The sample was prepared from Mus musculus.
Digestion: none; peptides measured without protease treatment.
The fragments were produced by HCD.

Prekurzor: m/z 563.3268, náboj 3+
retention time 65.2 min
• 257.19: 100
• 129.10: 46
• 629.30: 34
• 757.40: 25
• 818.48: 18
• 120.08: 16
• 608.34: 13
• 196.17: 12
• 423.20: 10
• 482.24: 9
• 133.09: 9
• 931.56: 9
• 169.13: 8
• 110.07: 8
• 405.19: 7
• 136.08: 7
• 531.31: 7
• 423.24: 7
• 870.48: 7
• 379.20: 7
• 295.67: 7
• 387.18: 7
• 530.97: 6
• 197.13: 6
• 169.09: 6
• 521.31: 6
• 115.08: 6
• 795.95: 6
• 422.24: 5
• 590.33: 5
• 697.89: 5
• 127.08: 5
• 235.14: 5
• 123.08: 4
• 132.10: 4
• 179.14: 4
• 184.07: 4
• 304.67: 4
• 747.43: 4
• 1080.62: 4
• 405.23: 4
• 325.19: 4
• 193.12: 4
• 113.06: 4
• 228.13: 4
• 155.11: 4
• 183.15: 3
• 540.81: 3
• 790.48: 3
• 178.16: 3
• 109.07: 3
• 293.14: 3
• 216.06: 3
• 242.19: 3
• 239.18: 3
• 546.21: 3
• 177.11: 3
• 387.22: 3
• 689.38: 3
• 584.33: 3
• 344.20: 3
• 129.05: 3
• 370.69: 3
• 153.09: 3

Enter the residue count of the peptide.
It contains 15 residues.

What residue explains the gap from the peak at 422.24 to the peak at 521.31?
Observed difference: 99.07. Matching residue: valine (V). Residue mass: 99.07.

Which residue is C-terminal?
That is serine (S).

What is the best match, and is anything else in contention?
1. PPVQVSPLIKFGRYS, probability 99%

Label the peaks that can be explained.
| m/z | ion |
|---|---|
| 629.30 | y5 |
| 757.40 | y6 |
| 818.48 | b8 |
| 120.08 | imm(F) |
| 608.34 | b6 |
| 482.24 | y4 |
| 931.56 | b9 |
| 136.08 | imm(Y) |
| 531.31 | y14 3+ 13C |
| 870.48 | y7 |
| 379.20 | y6 2+ |
| 530.97 | y14 3+ |
| 521.31 | b5 |
| 795.95 | y14 2+ |
| 422.24 | b4 |
| 590.33 | b6-H2O |
| 697.89 | y12 2+ |
| 747.43 | y13 2+ |
| 1080.62 | y9 |
| 325.19 | int. PVQ |
| 540.81 | y9 2+ |
| 790.48 | a8 |
| 689.38 | y12-NH3 2+ |
| 584.33 | y10 2+ |
| 370.69 | y6-NH3 2+ |